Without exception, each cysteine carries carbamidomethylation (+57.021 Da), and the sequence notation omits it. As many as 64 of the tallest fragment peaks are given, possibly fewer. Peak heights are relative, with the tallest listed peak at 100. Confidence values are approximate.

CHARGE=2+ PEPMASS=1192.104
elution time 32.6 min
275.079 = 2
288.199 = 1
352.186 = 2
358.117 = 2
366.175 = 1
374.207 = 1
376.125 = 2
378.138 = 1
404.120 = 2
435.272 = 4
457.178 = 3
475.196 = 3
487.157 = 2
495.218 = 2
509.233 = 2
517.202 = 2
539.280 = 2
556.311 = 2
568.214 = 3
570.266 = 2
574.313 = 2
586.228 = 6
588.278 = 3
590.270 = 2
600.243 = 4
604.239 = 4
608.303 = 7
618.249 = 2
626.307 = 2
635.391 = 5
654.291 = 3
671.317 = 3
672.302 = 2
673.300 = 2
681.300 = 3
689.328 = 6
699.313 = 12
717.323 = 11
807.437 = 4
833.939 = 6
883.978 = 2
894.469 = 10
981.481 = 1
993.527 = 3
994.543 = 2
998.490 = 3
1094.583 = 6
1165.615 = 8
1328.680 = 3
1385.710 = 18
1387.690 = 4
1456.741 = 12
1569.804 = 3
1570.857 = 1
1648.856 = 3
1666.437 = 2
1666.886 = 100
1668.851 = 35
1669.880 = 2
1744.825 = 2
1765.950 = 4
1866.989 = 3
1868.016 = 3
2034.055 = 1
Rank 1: LEGGCTVPLAGYATVSGDTVFLR
Confidence: confident, 99%
Close rivals: none found
Modifications: only the fixed ones | Molecular formula: C105H167N27O34S | Matched intensity: 67% | Backbone bonds with an ion: 15 of 22 | Protein: Porphobilinogen deaminase (hemC, Q1D8Z8) | Position in protein: 237-259 | Residues whose order the peaks leave open: L1-C5, G17-D18, T19-V20, L22-R23
Fragment annotation: 275.08: int(GGC), 288.20: y(2), 376.13: int(GGCT), 404.12: int(EGGC), 435.27: y(3), 517.20: b(5), 574.31: y(11)-H2O^2+, 600.24: b(6)-H2O, 618.25: b(6), 635.39: y(5), 689.33: a(7), 699.31: b(7)-H2O, 717.32: b(7), 807.44: y(7), 833.94: y(16)^2+, 894.47: y(8), 993.53: y(9), 998.49: b(10), 1094.58: y(10), 1165.62: y(11), 1328.68: y(12), 1385.71: y(13), 1456.74: y(14), 1569.80: y(15), 1648.86: y(16)-H2O, 1666.89: y(16), 1765.95: y(17), 1866.99: y(18)

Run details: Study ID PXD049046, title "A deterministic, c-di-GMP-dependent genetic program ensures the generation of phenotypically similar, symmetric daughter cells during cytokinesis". The sample comes from Myxococcus xanthus. Sample conditions: material: cells; treatment: biotin 100 µM and cephalexin 35 µg/ml; time: 4 h; medium: 1% CTT liquid medium; extract: streptavidin enrichment of biotinylated proteins, on-bead tryptic digest. Proteolysis was carried out with trypsin. Fragmentation: HCD; instrument: Orbitrap Exploris 480.